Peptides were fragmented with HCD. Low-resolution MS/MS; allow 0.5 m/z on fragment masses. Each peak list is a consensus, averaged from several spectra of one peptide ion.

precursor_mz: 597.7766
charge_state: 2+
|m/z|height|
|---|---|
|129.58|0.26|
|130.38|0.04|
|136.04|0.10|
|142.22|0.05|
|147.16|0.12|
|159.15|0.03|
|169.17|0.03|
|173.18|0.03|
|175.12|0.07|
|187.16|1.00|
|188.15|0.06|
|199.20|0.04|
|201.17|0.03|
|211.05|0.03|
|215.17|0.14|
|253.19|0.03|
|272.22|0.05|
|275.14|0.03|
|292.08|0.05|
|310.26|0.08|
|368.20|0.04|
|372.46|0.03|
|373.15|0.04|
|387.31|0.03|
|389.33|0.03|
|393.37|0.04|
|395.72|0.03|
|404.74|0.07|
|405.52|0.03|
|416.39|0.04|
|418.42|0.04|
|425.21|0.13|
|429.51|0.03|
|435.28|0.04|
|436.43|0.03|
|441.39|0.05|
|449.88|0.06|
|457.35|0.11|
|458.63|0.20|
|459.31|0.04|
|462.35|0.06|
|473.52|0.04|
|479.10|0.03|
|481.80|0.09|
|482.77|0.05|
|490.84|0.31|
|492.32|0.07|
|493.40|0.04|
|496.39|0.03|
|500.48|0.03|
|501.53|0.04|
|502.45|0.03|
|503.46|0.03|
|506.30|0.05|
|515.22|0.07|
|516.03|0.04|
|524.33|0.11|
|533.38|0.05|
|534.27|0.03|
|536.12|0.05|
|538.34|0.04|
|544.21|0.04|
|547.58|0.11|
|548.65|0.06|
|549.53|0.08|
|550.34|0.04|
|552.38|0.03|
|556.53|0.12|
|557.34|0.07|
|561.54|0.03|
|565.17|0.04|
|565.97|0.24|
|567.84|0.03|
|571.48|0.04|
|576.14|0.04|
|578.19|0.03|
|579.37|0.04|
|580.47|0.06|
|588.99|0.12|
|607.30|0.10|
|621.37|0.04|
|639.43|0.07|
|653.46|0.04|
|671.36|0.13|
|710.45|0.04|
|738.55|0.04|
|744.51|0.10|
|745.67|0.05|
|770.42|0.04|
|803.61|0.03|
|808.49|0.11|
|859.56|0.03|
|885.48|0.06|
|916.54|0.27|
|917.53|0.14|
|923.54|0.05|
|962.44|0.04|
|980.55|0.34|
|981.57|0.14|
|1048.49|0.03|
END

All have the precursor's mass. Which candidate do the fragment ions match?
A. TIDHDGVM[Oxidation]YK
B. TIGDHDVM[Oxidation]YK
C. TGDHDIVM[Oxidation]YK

Answer: B

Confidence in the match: secure
Ion assignments: 136.04 immonium Y, 147.16 y1, 187.16 a2, 215.17 b2, 272.22 b3, 310.26 y2, 387.31 b4, 457.35 y3, 481.80 y8-18^2+, 490.84 y8^2+, 506.30 b5-18, 524.33 b5, 547.58 y9^2+, 556.53 y4, 588.99 parent-18^2+, 621.37 b6-18, 639.43 b6, 653.46 y5-18, 671.36 y5, 738.55 b7, 808.49 y6, 885.48 b8, 923.54 y7, 962.44 y8-18, 980.55 y8, 981.57 y8 M+1, 1048.49 b9